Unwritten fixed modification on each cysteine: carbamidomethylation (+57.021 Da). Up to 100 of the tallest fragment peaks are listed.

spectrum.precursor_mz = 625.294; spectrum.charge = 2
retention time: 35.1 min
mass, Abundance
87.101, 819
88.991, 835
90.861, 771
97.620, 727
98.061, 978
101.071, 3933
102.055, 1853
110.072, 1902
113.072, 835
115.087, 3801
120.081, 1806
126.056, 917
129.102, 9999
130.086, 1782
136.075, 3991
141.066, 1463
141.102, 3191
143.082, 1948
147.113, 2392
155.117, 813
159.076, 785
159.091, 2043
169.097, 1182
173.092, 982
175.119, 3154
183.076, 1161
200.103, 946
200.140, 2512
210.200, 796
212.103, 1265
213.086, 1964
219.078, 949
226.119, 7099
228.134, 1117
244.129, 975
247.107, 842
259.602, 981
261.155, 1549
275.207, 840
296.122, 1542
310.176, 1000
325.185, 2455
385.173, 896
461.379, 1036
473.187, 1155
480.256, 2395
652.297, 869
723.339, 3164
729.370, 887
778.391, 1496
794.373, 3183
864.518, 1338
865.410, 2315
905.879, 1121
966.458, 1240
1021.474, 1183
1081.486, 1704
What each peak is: [(120.08, "immonium F"), (141.10, "a2"), (169.10, "b2"), (175.12, "y1"), (200.10, "internal-AAG"), (226.12, "internal-TAA-H2O"), (244.13, "internal-TAA"), (385.17, "b4"), (480.26, "y4"), (652.30, "y6"), (723.34, "y7"), (794.37, "y8"), (865.41, "y9"), (966.46, "y10"), (1081.49, "y11")]
Likeliest peptide: APDTAAAGDAFSR (confidence 0.99)
Modifications: none | Formula: C52H80N16O20 | Theoretical neutral mass: 1248.5735 Da | Matched intensity: 33% | Bond coverage: 8 of 12 | Order not shown by the fragments: A1-P2, G8-D9, A10-S12

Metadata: For digestion, trypsin was used. MS2 spectra: HCD, acquired on Q Exactive.